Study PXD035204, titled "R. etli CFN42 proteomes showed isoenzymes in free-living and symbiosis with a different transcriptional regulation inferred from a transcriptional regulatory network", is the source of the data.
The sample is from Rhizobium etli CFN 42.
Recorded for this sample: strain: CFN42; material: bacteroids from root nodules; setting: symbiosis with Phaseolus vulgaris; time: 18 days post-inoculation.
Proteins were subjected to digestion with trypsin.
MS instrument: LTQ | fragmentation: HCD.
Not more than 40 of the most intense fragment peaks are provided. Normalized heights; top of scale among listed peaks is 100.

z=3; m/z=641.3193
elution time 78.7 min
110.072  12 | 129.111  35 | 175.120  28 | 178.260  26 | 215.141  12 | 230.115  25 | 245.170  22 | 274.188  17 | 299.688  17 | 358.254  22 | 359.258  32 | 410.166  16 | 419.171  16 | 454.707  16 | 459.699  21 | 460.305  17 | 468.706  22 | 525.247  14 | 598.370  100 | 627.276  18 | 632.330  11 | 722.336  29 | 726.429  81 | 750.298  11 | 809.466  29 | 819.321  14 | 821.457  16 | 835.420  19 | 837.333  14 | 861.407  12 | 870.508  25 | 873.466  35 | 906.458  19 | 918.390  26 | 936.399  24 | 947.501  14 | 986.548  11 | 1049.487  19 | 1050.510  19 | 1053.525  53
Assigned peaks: 175.120 = y1, 274.188 = y2, 598.370 = y5, 299.688 = y5++, 726.429 = y7, 873.466 = y8, 986.548 = y9, 750.298 = b7, 837.333 = b8, 419.171 = b8++, 936.399 = b9, 468.706 = b9++, 1049.487 = b10, 525.247 = b10++, 627.276 = b12++, 809.466 = y8-CH4SO, 819.321 = b8-H2O, 410.166 = b8-H2O++, 918.390 = b9-H2O, 459.699 = b9-H2O++, 110.072 = imm H
Proposed peptides:
- ASHEHGMSVLM(ox)GAPNIVR (confidence 99%)
Mods: oxidation on M11; Precursor mass error: +3.2 ppm; Matched intensity: 56%; Source protein: Phosphonate metabolism protein (phnM1, Q2KDV6); Protein positions: 261-278